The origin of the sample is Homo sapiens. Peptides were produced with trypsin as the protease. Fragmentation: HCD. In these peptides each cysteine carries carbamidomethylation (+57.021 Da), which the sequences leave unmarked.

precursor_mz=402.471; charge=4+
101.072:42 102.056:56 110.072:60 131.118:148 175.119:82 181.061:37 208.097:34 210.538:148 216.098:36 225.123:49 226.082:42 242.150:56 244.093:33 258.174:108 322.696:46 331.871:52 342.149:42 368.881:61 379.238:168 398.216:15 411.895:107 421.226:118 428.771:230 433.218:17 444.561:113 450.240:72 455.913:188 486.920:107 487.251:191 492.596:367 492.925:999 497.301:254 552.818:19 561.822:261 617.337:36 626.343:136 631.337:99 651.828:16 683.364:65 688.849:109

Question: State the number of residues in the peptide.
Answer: Number of residues: 13.

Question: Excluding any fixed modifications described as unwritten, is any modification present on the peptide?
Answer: Modifications to report: none.

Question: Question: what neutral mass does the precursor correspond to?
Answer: Take the m/z, subtract 1.00728, multiply what remains by 4, and you get 1605.855 Da.

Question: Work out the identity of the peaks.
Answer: y1 +R = 175.119; y4++ +ALR = 258.174; y5++ +E = 322.696; y6++ +I = 379.238; y7++ +V = 428.771; y8++ +H = 497.301; y8+++ = 331.871; y9++ +E = 561.822; y10++ +E = 626.343; y11++ +N = 683.364; y11+++ = 455.913; b2 +LQ = 242.150; y9-H2O++ = 552.818; y10-H2O++ = 617.337; b2-NH3 = 225.123; p-NH3++++ = 398.216; immonium Q = 101.072; immonium E = 102.056; immonium H = 110.072

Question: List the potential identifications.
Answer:
- LQNEEHVIEALRR (confidence 0.99)

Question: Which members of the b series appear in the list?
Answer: b2.

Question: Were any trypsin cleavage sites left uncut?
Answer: The count is 1, after R12.